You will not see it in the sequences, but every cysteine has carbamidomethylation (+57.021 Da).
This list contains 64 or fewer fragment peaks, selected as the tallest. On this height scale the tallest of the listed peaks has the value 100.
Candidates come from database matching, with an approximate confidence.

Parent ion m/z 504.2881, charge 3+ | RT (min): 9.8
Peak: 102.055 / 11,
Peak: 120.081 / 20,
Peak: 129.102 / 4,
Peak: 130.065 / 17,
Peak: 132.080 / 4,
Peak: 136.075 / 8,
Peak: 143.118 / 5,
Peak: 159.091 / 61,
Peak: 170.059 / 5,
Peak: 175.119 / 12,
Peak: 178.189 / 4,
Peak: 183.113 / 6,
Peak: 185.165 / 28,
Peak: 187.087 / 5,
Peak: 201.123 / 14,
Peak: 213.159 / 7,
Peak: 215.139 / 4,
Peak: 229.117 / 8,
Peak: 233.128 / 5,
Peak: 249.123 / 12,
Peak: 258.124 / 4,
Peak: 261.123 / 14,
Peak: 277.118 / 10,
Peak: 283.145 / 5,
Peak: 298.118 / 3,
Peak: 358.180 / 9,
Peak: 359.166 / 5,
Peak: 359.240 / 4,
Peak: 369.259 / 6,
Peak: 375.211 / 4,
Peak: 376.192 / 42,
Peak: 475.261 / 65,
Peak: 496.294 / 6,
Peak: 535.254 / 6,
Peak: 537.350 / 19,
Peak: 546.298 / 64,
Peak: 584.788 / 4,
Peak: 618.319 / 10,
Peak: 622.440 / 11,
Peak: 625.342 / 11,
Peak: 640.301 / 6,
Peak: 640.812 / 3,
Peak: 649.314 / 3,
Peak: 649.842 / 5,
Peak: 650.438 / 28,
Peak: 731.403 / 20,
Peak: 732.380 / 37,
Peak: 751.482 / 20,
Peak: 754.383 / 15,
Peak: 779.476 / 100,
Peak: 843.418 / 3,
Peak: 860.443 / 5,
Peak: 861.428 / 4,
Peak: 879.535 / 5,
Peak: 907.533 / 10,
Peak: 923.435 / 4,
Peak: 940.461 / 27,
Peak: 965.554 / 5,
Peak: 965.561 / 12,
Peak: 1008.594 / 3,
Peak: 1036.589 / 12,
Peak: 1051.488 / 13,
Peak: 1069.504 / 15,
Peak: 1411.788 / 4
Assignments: 102.055 (imm. E); 159.091 (imm. W); 175.119 (y1); 185.165 (a2); 213.159 (b2); 258.124 (int. WA); 358.180 (y3-H2O); 359.166 (y3-NH3); 369.259 (b3); 376.192 (y3); 475.261 (y4); 537.350 (b5); 546.298 (y5); 622.440 (a6); 650.438 (b6); 732.380 (y6); 751.482 (a7); 779.476 (b7); 965.554 (b8); 1008.594 (a9); 1036.589 (b9); 1411.788 (y12)
Assignment: VLRPALEWAVSNR
Certainty: 99%
PTMs: none
Theoretical neutral mass: 1509.8416 Da
Error: +0.6 ppm
Share of listed intensity explained: 62%
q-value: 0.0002

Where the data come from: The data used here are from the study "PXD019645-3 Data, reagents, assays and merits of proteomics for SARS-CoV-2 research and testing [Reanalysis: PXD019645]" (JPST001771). The study provides deep proteomes of cell line models used in SARS-CoV-2 research (Calu-3, Caco-2, ACE2-transfected A549, Vero E6) and follows proteome changes upon SARS-CoV-2 infection of Vero E6 cells. It also builds spectral libraries for DIA and PRM assays of viral proteins. Protease for the digest: trypsin. What were the spectra measured on? Orbitrap Fusion Lumos.